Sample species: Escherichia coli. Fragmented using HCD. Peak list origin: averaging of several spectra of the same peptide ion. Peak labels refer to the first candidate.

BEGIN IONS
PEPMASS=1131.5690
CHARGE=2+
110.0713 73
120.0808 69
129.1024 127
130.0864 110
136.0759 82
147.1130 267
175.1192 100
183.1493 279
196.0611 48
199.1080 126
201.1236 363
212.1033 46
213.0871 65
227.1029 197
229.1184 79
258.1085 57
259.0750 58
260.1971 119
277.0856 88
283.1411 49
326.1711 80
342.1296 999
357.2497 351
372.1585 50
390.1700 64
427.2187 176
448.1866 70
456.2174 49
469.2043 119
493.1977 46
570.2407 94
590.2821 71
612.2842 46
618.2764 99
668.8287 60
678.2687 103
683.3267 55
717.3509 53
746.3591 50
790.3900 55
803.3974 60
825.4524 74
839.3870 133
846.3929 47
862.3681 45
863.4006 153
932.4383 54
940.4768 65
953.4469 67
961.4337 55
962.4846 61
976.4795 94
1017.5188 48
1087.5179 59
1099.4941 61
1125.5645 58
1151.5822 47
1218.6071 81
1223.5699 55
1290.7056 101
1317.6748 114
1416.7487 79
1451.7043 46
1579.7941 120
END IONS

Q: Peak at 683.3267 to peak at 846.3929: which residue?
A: That is a gap of 163.0662, so it matches tyrosine (Y) (residue mass 163.0633).

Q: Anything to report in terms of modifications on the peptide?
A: Yes, it has a potassium ion in place of a proton on D17.

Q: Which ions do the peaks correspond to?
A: internal PED (342.1296), a2 (201.1236), y3 (357.2497), y1 (147.1130), y8 (863.4006), y1-H2O (129.1024), y14 (1579.7941), y2 (260.1971), y12 (1317.6748), y1-NH3 (130.0864), internal PEDIY (618.2764), y9 (976.4795), b5 (570.2407), immonium Y (136.0759), y11 (1218.6071), b3 (326.1711), y13 (1416.7487), b2 (229.1184), y10-H2O (1087.5179), b6 (683.3267), internal PEDIYV (717.3509), internal PAN (283.1411), y18²⁺ (1017.5188), b7 (846.3929), y4-NH3 (493.1977)

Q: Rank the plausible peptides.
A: {"DLPEDIYVVIEIPANADPIK with a potassium ion in place of a proton (+37.956 Da) (unlocalised)": "99%"}

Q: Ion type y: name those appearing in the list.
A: y1, y2, y3, y8, y9, y11, y12, y13, y14 and y18.